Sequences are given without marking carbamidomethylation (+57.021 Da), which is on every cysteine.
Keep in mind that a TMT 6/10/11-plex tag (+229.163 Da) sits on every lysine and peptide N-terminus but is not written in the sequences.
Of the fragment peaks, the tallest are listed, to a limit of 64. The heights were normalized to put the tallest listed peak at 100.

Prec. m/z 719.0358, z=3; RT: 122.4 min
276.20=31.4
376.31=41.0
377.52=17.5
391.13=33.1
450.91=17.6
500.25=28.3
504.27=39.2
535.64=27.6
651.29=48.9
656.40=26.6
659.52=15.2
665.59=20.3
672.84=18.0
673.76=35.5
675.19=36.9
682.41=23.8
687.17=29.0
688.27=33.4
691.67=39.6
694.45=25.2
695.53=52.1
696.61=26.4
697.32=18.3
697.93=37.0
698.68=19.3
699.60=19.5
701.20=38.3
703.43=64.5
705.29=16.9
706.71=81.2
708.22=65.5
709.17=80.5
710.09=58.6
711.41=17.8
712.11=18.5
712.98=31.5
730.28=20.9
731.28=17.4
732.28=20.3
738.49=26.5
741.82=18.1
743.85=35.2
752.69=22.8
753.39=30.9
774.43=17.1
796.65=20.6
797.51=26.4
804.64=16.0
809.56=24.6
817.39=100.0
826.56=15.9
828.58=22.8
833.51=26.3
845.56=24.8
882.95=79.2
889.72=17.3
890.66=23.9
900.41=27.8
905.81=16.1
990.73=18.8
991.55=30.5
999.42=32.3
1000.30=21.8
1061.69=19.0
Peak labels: y(2) (276.20); y(3) (391.13); b(9)^2 (500.25); y(4) (504.27); y(5) (651.29); b(12)^2 (673.76); b(13)^2 (709.17); p-18^3 (712.98); b(6) (730.28); b(14)-18^2 (743.85); b(15)-18^2 (817.39); b(15)^2 (826.56); b(16)^2 (882.95); b(8) (900.41); y(18)^2 (905.81)
Rank 1: DGVSAAAVVAEM(+15.99)ASFLDTR [0.99]
Molecular formula: C89[13C]4H152N23[15N]O32S; Calculated mass: 2154.0830 Da; Precursor error: +1.2 ppm; Share of listed intensity explained: 31%; Bond coverage: 10 of 18; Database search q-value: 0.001; Residues whose order the peaks leave open: G2-A6, A7-V8, A10-M12, T18-R19

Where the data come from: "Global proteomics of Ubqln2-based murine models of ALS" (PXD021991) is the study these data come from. Species in the dataset: Homo sapiens and Mus musculus. Sample details: material: hippocampus; tmt channels: Ubqln2 knockout and wild type littermates mixed; method: TMT10-plex SPS-MS3, Orbitrap Fusion; fraction: 1. Proteins were cut into peptides with trypsin. Spectra were acquired by CID fragmentation. Fragment tolerance: 0.5 m/z.